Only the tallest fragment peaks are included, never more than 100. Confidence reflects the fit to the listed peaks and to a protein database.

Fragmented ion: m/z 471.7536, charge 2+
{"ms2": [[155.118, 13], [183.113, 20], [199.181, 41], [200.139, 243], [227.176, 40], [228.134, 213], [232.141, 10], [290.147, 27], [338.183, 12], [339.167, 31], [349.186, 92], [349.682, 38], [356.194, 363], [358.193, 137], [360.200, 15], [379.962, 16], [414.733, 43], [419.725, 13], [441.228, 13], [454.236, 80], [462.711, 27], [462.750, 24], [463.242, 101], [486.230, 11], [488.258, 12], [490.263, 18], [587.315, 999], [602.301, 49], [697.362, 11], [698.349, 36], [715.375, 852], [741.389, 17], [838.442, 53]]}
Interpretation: NIQPSLDR - confident, 99%
Modified residues: none
Elemental formula: C39H67N13O14
Calculated mass: 941.4930 Da
Explained intensity: 88%
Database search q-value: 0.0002
Precursor neutral mass: 941.493 Da
Peptide ends: one end was not made by the enzyme
Peak labels: y2 = 290.147, y4 = 490.263, y5 = 587.315, y6 = 715.375, y6²⁺ = 358.193, y7²⁺ = 414.733, b2 = 228.134, b3 = 356.194, y6-H2O = 697.362, y6-NH3 = 698.349, y6-H2O²⁺ = 349.186, y6-NH3²⁺ = 349.682, b3-H2O = 338.183, b3-NH3 = 339.167, a2 = 200.139, precursor-H2O²⁺ = 462.750, precursor-NH3²⁺ = 463.242

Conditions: The biological source of the sample is Staphylococcus aureus. Experimental condition: strain: USA300 JE2; material: cells; medium: tryptic soy agar with 100 mM MgCl2; time: 24 h growth; extract: streptavidin enrichment of probe-labelled proteins. Proteins were cut into peptides with trypsin. For these measurements the instrument was LTQ Orbitrap and fragmentation was done by CID.